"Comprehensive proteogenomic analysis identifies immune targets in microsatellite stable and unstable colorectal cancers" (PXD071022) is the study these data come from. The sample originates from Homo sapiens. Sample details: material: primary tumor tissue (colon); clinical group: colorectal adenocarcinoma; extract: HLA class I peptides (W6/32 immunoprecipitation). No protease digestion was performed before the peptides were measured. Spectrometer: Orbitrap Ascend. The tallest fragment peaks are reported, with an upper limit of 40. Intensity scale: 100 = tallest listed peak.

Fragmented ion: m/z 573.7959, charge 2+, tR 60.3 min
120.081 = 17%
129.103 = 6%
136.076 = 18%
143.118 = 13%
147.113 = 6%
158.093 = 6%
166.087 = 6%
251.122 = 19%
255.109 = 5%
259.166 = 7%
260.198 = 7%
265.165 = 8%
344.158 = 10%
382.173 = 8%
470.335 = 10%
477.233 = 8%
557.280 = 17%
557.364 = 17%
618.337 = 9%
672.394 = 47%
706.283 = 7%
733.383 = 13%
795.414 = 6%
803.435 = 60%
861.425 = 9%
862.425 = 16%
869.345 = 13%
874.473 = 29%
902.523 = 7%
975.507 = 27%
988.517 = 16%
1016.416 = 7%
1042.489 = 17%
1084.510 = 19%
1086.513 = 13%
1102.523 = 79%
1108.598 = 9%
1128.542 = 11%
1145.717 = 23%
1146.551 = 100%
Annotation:
m/z 803.435: y7
m/z 672.394: y6
m/z 874.473: y8
m/z 557.364: y5
m/z 988.517: y9
m/z 470.335: y4
m/z 344.158: b4
m/z 260.198: y2
m/z 147.113: y1
m/z 129.103: y1-H2O
m/z 255.109: b3-H2O
Candidate sequences: {"GTNAMDSPLLK": 0.99}
Modifications: none
Monoisotopic mass: 1145.5751 Da
Backbone bonds with an ion: 8 of 10
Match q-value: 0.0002
From protein: Alpha-soluble NSF attachment protein (NAPA, P54920)
Organism: Homo sapiens